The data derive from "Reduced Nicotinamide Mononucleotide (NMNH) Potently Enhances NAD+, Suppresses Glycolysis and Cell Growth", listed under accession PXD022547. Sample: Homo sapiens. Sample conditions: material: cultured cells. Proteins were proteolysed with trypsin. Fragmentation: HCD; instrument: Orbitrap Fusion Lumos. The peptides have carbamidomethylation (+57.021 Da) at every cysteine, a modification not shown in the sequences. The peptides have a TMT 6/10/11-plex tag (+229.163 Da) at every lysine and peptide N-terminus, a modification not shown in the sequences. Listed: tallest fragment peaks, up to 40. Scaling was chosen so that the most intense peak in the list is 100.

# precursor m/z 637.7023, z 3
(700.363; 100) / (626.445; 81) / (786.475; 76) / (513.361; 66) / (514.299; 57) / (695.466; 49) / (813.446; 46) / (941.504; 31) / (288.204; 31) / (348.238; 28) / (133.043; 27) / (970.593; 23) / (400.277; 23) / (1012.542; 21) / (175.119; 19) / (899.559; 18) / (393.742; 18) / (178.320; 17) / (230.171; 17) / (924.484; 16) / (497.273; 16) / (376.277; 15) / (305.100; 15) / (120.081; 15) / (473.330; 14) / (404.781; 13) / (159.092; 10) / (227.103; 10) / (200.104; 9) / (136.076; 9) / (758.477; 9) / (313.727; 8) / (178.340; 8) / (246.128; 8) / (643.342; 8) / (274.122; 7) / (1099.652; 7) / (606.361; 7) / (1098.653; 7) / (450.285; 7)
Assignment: AVLICLAQLGEPELR
Reliability: secure, 99%
Close rivals: none found
Formula: C82[13C]4H148N21[15N]O24S; Theoretical neutral mass: 1910.0862 Da; Explained intensity: 76%; Bonds covered: 12 of 14; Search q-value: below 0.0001; Protein: Telomere length regulation protein TEL2 homolog (TELO2, Q9Y4R8); Observed mass: 1910.085 Da; Order not shown by the fragments: A1-V2, P12-E13
Fragment annotation: y1 175.119, y2 288.204, y4 514.299, y5 643.342, y6 700.363, y7 813.446, y8 941.504, y9 1012.542, b2 400.277, b3 513.361, b4 626.445, b5 786.475, b6 899.559, b7 970.593, b8 1098.653, y4-NH3 497.273, y8-NH3 924.484, a5 758.477, internal AQ 200.104, internal EP 227.103, internal IC-CO 246.128, internal IC 274.122, imm(C(cam)) 133.043, cleaved tag 230.171, b8 iso1 1099.652